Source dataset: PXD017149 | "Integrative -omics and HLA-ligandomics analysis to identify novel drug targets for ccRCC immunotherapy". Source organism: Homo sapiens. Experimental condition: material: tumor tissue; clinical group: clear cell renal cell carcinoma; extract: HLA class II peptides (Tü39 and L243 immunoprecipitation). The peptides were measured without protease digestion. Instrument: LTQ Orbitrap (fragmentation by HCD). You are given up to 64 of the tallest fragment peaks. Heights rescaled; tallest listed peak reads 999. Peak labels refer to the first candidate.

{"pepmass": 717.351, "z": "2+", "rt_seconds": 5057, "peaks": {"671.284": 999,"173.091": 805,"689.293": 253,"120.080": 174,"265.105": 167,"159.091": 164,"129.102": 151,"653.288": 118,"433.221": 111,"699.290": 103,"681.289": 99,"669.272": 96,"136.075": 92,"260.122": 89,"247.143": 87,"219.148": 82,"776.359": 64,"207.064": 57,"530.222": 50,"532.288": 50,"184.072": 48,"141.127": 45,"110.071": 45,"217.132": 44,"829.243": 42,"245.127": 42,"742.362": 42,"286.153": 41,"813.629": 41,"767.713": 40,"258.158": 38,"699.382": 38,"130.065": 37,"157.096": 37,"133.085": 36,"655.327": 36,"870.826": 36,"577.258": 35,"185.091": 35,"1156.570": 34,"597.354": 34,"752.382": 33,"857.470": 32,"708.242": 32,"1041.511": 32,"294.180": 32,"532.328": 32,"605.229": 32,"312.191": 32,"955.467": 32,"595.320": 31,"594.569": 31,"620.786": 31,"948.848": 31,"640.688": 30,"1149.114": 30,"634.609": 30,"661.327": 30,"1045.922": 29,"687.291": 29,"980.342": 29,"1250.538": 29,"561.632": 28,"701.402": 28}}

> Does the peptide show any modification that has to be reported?
No.

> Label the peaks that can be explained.
y2 at 173.091, y3 at 260.122, b2 at 247.143, b3 at 433.221, b4 at 532.288, b5 at 661.327, b6 at 776.359, b10-H2O at 1156.570, a2 at 219.148, internal-PTL-H2O at 294.180, internal-PTL at 312.191, internal-WVED at 530.222, immonium F at 120.080, immonium W at 159.091

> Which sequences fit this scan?
#1 VFWVEDPTLSSPG | almost certain

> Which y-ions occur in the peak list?
y2 and y3.

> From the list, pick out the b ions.
b2, b3, b4, b5 and b6.

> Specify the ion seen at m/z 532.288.
The peak at m/z 532.288 is assigned to b4, which represents the first 4 residues (VFWV), charge 1+.